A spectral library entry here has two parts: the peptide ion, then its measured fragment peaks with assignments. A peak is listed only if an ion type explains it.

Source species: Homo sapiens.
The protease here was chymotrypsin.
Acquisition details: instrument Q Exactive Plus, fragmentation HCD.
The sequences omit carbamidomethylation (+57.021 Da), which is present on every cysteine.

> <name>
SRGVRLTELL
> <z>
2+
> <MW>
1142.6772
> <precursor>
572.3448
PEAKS
882.4760  100 (b8-NH3)
450.2556  85 (b8++)
900.5489  44 (y8)
506.7985  36 (b9++)
132.1017  32 (y1)
227.1137  31 (b2-NH3)
563.3400  30 (p-H2O++)
245.1855  28 (y2)
441.7432  24 (b8-NH3++)
244.1402  21 (b2)
278.6689  21 (b5++)
995.5587  20 (b9-NH3)
753.4341  18 (b7-NH3)
377.2224  13 (b7-NH3++)
652.3907  12 (b6-NH3)
498.2852  10 (b9-NH3++)
102.0551  9 (immonium E)
335.2114  6 (b6++)
215.1390  6 (internal-LT)
197.1283  6 (internal-LT-H2O)
385.7338  5 (b7++)
528.8293  5 (y9++)
231.0980  5 (internal-TE)
744.4578  5 (y6)
243.1330  5 (internal-EL)
539.3049  5 (b5-NH3)
843.5203  4 (y7)
356.2135  3 (y3-H2O)
344.1813  3 (internal-LTE)
441.2536  2 (b8-H2O++)
588.3566  2 (y5)
520.3203  2 (y9-NH3++)
213.0869  2 (internal-TE-H2O)
301.1623  2 (b3)
Est. probability: 99%

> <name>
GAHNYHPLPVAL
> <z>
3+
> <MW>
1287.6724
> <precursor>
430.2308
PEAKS
132.1017  100 (y1)
445.7159  90 (b8++)
169.1332  54 (internal-PV-CO)
680.2880  52 (b6)
890.4244  41 (b8)
389.1745  34 (b7++)
197.1281  31 (internal-PV)
203.1387  30 (y2)
340.6482  24 (b6++)
494.2423  24 (b9++)
110.0714  18 (immonium H)
183.1488  18 (internal-PL-CO)
268.1651  17 (internal-PVA)
652.2942  14 (a6)
543.7761  12 (b10++)
543.2304  12 (b5)
862.4302  11 (a8)
211.1433  9 (internal-PL)
136.0756  7 (immonium Y)
777.3351  6 (b7)
380.1678  5 (b4)
114.0913  5 (y1-H2O)
266.1251  4 (b3)
552.2307  4 (internal-HNYH)
415.1730  4 (internal-HNY)
515.2334  3 (a5)
101.0711  3 (a2)
407.2635  3 (internal-PLPV)
248.1143  3 (b3-H2O)
308.1963  3 (internal-PLP)
662.2803  3 (b6-H2O)
873.4011  3 (b8-NH3)
301.1269  3 (internal-YH)
Est. probability: 99%

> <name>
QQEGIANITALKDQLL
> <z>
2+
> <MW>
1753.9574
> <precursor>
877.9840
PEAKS
426.1609  100 (b4-NH3)
240.0973  88 (b2-NH3)
616.3657  65 (y5)
868.9788  52 (p-H2O++)
539.2447  49 (b5-NH3)
901.5334  49 (y8)
1199.6985  45 (y11)
837.4093  39 (b8-NH3)
257.1239  37 (b2)
729.4504  28 (y6)
800.4860  27 (y7)
244.0923  27 (internal-DQ)
485.2725  26 (internal-LKDQ)
1128.6611  25 (y10)
610.2843  24 (b6-NH3)
369.1392  23 (b3-NH3)
239.1133  22 (b2-H2O)
1121.5933  20 (b11-H2O)
538.2603  20 (b5-H2O)
245.1854  20 (y2)
357.1755  19 (internal-DQL)
598.3564  18 (y5-H2O)
1008.5089  17 (b10-H2O)
368.1557  17 (b3-H2O)
101.0711  17 (a1)
1014.6183  16 (y9)
1498.8456  16 (y14)
836.4240  16 (b8-H2O)
746.8882  15 (b14-H2O++)
884.4985  15 (y8-NH3)
1369.8035  15 (y13)
425.1772  15 (b4-H2O)
682.8619  14 (b13-H2O++)
883.5188  14 (y8-H2O)
386.1662  14 (b3)
723.3397  13 (b7-H2O)
609.2996  13 (b6-H2O)
724.3257  12 (b7-NH3)
443.1873  10 (b4)
937.4728  10 (b9-H2O)
1493.7520  9 (b14-NH3)
599.3445  8 (y5-NH3)
355.2331  8 (y3-H2O)
400.2203  8 (internal-ANIT)
803.4343  8 (b15-H2O++)
1365.7018  8 (b13-NH3)
132.1016  8 (y1)
242.1859  8 (internal-LK)
1182.6764  7 (y11-NH3)
171.1124  7 (internal-GI)
372.1890  7 (internal-KDQ)
242.1493  7 (internal-QL)
299.1705  6 (internal-IAN)
244.1286  6 (internal-KD)
Est. probability: 99%